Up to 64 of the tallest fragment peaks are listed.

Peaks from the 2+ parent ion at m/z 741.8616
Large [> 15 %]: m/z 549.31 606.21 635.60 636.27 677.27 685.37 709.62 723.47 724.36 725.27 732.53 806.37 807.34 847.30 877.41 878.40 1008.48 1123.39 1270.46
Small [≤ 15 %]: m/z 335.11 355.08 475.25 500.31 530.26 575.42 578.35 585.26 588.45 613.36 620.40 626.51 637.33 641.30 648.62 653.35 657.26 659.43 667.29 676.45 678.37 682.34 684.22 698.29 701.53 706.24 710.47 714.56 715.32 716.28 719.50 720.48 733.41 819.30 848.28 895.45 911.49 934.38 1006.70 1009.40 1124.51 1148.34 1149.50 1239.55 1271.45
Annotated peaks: 335.11: y3 +TSK, 549.31: y5 +DV, 636.27: y6 +S, 806.37: y8 +GI, 877.41: y9 +A, 1008.48: y10 +M, 1123.39: y11 +D, 1270.46: y12 +M(ox), 635.60: y12^2, 685.37: y13^2 +V, 475.25: b4, 606.21: b5 +M, 677.27: b6 +A, 847.30: b8 +GI, 934.38: b9 +S, 716.28: b7-H2O, 706.24: a7, 637.33: y6+i, 678.37: b6+i, 807.34: y8+i, 848.28: b8+i, 878.40: y9+i, 1009.40: y10+i, 1124.51: y11+i, 1271.45: y12+i
Top candidate: IVM(ox)DMAGISDVTSK
Probability correct: 0.99
Mods: oxidation on M3
Precursor error: -1.3 ppm
Intensity explained: 60%
Precursor neutral mass: 1481.709 Da
Stretches of unproven order: G7-I8, D10-V11, T12-K14

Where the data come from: The protease used was trypsin. Instrument used: LTQ Orbitrap Velos. Fragmentation used: CID. Fragment m/z values are accurate only to about 0.5.